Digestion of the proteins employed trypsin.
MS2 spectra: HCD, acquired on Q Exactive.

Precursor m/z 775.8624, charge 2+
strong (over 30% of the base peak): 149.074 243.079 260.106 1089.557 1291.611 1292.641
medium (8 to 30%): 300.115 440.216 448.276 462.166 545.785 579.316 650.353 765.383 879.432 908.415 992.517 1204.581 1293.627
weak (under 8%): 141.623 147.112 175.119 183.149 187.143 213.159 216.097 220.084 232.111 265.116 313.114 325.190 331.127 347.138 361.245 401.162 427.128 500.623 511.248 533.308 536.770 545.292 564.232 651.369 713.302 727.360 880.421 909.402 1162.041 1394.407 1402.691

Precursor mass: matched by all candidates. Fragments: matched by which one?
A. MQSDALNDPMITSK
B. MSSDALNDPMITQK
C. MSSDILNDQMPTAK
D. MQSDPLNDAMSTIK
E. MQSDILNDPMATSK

Choice D, MQSDPLNDAMSTIK. b and y ions matched: 10 for A, 1 for B, 1 for C, 16 for D and 8 for E.

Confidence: firm
Annotated peaks:
147.112 y1
361.245 y3
448.276 y4
579.316 y5
650.353 y6
765.383 y7
879.432 y8
440.216 y8 2+
992.517 y9
1089.557 y10
545.292 y10 2+
1204.581 y11
1291.611 y12
260.106 b2
347.138 b3
462.166 b4
536.770 y10-NH3 2+
243.079 b2-NH3
232.111 a2
216.097 internal QS
511.248 internal PLNDA